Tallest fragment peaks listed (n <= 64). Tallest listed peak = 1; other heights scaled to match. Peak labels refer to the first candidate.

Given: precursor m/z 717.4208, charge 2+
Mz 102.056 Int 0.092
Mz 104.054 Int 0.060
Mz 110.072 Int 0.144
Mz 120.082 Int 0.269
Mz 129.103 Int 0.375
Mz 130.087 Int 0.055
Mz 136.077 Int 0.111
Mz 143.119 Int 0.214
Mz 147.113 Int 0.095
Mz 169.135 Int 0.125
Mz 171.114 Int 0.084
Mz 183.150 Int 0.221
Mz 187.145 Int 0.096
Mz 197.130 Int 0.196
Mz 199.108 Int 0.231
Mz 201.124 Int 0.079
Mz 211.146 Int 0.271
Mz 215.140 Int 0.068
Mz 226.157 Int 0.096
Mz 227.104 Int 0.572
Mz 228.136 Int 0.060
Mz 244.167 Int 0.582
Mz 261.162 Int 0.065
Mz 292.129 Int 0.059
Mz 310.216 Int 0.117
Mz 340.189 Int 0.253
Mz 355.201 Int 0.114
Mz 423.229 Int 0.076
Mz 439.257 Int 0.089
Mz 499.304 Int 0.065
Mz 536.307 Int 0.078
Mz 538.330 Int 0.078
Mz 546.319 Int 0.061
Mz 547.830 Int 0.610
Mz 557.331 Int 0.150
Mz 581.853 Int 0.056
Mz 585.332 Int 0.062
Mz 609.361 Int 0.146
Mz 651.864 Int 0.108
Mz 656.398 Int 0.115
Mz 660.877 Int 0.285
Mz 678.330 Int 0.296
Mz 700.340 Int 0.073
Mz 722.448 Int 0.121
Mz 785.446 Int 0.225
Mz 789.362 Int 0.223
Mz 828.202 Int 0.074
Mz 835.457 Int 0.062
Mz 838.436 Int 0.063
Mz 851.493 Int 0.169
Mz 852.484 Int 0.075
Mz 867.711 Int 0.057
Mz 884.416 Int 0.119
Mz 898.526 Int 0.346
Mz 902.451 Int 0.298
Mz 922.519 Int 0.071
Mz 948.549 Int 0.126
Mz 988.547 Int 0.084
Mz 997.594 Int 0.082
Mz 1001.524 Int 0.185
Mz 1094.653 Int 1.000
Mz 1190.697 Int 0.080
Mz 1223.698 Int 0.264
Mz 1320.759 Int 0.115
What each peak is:
147.113  y1 +K
244.167  y2 +P
557.331  y5 +AIE
656.398  y6 +V
785.446  y7 +E
898.526  y8 +I
997.594  y9 +V
499.304  y9++
1094.653  y10 +P
547.830  y10++
1223.698  y11 +E
1320.759  y12 +P
660.877  y12++
211.146  b2 +IP
340.189  b3 +E
536.307  b5 +PV
948.549  b9
129.103  y1-H2O
130.087  y1-NH3
226.157  y2-H2O
355.201  y3-H2O
651.864  y12-H2O++
183.150  a2
143.119  int(VA-CO)
169.135  int(PV-CO)
171.114  int(VA)
197.130  int(PV)
199.108  int(PE-CO)
227.104  int(PE)
310.216  int(PVI)
423.229  int(PEPV)
439.257  int(EPVI)
538.330  int(PVIEV)
609.361  int(PVIEVA)
102.056  imm. E
Assignment: IPEPVIEVAIEPK (confidence 99%)
Mods: none | Precursor error: +6.5 ppm | Intensity explained: 70% | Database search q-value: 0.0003 | Source protein: Elongation factor G (fusA, A0A4P6HNU5) | Observed mass: 1432.827 Da | Cleavage: one end was not made by the enzyme

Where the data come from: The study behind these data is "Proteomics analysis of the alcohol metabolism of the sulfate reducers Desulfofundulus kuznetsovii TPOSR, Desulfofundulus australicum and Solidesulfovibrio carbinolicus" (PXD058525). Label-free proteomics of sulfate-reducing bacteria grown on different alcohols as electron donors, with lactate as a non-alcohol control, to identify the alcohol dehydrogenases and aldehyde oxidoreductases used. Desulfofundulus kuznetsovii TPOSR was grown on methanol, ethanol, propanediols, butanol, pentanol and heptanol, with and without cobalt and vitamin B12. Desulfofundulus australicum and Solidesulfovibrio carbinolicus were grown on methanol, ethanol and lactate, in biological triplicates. Sample details: material: cells; genotype: wild type; treatment: electron donor: methanol; dose: 20 mM; medium: sulfate basal medium with cobalt and vitamin B12; time: mid-exponential phase. Proteolysis: trypsin. The measurements used Orbitrap Exploris 480 as the mass spectrometer and HCD for fragmentation.